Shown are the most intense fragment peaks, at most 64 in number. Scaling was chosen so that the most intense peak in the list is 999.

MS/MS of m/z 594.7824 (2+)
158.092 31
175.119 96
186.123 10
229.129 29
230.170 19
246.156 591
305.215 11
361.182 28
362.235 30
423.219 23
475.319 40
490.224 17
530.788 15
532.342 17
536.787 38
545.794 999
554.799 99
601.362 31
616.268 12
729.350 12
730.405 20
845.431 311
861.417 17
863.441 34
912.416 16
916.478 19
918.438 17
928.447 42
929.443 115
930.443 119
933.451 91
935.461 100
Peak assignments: 545.794 -> precursor-H3PO4 2+, 246.156 -> y2, 845.431 -> b6-H3PO4, 175.119 -> y1, 475.319 -> b2, 601.362 -> b4-H3PO4, 158.092 -> y1-NH3, 362.235 -> b1, 229.129 -> y2-NH3, 361.182 -> y3, 730.405 -> b5-H3PO4, 490.224 -> y4, 532.342 -> b3, 729.350 -> y7-H3PO4, 616.268 -> y6-H3PO4, 305.215 -> whole tag
Matches:
#1 [+304.2071]-GIGS[+79.9663]EDAR [99%]
PTMs: a TMTpro tag on the N-terminus and phosphorylation on S4; Molecular formula: C39[13C]7H79N12[15N]2O20P; Calculated mass: 1187.5508 Da; Matched intensity: 75%; Bonds covered: 7 of 7; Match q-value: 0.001; Protein match: Craniofacial development protein 1 (CFDP1, Q9UEE9); Position in protein: 99-106; Stretches of unproven order: none

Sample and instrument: The biological source of the sample is Homo sapiens. Recorded for this sample: run type: fraction series; extract: Fe-NTA phosphopeptide enrichment; fraction: 7. The proteins were cleaved with trypsin. Spectra were acquired by HCD fragmentation; the instrument was Orbitrap Ascend.